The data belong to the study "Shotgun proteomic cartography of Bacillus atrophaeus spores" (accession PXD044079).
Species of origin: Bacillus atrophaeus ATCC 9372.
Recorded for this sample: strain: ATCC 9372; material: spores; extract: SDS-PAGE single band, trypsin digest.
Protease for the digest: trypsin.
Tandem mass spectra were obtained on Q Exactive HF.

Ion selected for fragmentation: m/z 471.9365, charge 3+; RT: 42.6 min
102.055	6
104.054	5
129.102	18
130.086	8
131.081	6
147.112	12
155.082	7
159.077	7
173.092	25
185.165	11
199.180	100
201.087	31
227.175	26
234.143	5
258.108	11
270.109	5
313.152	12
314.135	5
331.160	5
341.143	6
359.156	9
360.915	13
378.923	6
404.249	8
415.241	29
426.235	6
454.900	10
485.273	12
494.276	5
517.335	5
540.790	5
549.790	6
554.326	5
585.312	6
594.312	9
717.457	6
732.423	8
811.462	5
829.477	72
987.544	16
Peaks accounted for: 102.06 E immonium, 129.10 y1-H2O, 130.09 y1-NH3, 131.08 internal-GT-CO, 147.11 y1, 159.08 internal-GT, 173.09 internal-AE-CO, 199.18 a2, 201.09 internal-AE, 227.18 b2, 258.11 internal-AEG, 313.15 internal-PSQ, 359.16 internal-AEGT, 404.25 y3, 415.24 y7++, 426.24 internal-PSQL, 485.27 y9-H2O++, 494.28 y9++, 517.34 y4, 549.79 y10-H2O++, 554.33 internal-PSQLK, 585.31 y11-H2O++, 594.31 y11++, 732.42 y6, 811.46 y7-H2O, 829.48 y7, 987.54 y9
Peptide call: LIAEGTPSQLKEK (confidence 0.99)
Modified residues: none
Precursor error: +0.1 ppm
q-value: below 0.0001
Protein: Nod factor export ATP-binding protein I (BATR1942_00940, A0ABM5LTR4)
Protein's organism: Bacillus atrophaeus
Residues whose order the peaks leave open: A3-E4, G5-T6, S8-Q9, K11-E12